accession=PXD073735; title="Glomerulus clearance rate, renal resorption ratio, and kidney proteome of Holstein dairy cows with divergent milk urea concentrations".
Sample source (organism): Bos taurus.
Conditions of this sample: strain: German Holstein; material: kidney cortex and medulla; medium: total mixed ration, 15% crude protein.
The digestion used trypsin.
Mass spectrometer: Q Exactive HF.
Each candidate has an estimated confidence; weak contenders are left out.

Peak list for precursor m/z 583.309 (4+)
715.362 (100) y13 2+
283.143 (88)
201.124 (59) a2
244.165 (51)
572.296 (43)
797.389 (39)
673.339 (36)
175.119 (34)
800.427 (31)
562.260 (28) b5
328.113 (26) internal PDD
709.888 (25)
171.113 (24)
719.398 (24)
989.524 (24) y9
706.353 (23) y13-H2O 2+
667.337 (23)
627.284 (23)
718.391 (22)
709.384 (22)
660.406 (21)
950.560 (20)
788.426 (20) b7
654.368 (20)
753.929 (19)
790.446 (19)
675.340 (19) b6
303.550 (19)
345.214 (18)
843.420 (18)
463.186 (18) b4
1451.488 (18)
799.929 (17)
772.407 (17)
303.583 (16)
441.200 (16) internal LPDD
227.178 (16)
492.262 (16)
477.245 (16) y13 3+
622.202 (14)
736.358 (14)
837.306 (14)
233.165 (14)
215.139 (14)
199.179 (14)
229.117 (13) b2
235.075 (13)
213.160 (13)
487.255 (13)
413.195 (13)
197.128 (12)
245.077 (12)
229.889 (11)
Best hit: DLSM[+15.9949]VILLPDDIQDEATGLKK
Confidence: probable, 90%
Modifications: oxidation on M4
Calculated mass: 2329.2087 Da
Intensity explained: 29%
Bond coverage: 7 of 20
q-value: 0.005
Protein match: Leukocyte elastase inhibitor (SERPINB1, Q1JPB0)
Location: 224-244
Organism: Bos taurus
Residues whose order the peaks leave open: D1-L2, S3-M4, P9-I12, Q13-K21